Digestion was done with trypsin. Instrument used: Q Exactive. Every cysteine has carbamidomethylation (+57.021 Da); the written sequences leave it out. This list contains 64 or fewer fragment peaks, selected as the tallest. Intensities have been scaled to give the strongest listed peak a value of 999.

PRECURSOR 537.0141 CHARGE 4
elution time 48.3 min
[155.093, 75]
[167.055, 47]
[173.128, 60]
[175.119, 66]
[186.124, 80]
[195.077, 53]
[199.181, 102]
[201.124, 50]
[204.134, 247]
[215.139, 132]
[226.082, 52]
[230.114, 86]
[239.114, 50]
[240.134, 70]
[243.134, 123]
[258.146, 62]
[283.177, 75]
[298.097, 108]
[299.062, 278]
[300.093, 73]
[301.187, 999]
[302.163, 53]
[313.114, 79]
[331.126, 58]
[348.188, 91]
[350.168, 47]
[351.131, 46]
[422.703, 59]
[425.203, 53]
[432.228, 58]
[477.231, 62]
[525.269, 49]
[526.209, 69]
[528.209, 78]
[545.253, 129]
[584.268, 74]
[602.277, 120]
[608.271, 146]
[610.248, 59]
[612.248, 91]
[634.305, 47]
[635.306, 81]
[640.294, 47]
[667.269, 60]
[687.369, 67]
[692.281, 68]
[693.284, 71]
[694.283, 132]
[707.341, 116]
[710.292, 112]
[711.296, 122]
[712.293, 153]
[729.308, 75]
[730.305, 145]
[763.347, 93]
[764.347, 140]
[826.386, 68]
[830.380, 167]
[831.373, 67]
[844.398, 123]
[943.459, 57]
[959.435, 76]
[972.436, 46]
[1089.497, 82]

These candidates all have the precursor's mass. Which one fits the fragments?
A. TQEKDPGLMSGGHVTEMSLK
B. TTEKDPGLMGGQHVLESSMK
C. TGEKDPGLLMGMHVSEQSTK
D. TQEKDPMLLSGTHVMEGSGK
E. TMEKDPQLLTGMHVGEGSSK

Answer: D

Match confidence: near certain
Labelled peaks:
ion	m/z
y2	204.134
y6	608.271
y11^2	545.253
y8	844.398
b5	602.277
y7	707.341
y4	348.188
b2	230.114
y11	1089.497
y2-H2O	186.124
b5-H2O	584.268
internal LSG-H2O	240.134
y8-H2O	826.386
internal LSG	258.146
y5	477.231
y8^2	422.703
internal EGSG	331.126
b8	943.459
b6^2	350.168